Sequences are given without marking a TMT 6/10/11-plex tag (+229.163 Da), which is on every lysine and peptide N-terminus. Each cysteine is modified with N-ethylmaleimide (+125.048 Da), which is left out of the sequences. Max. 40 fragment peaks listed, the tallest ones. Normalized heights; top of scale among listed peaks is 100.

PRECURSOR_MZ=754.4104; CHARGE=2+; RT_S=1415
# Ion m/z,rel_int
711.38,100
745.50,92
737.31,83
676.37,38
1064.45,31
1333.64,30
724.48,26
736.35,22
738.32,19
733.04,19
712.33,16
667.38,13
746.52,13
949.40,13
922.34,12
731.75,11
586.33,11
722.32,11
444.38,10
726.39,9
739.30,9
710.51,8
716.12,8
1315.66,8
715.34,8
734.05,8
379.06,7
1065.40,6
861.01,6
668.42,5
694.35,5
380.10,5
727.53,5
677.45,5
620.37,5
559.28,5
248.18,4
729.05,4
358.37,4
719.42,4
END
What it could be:
#1 QVESFEDLRR (0.99)
Mods: only the fixed ones
Calculated mass: 1506.7993 Da
Error: +4.6 ppm
Explained intensity: 34%
Bond coverage: 5 of 9
From protein: THO complex subunit 2 (Thoc2, B1AZI6)
Taxon: Mus musculus
Peak annotations: 358.37 -> b1; 444.38 -> y3; 559.28 -> y4; 586.33 -> b3; 667.38 -> b9(2+); 745.50 -> p-18(2+); 922.34 -> y7; 949.40 -> b6; 1064.45 -> b7; 1065.40 -> b7 13C; 1315.66 -> b9-18; 1333.64 -> b9

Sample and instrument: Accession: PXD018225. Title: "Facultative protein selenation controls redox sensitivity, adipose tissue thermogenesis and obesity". Derived from Mus musculus. Digestion was done with trypsin. The measurements used LTQ Orbitrap Velos as the mass spectrometer and CID for fragmentation. Low-resolution MS/MS; allow 0.5 m/z on fragment masses.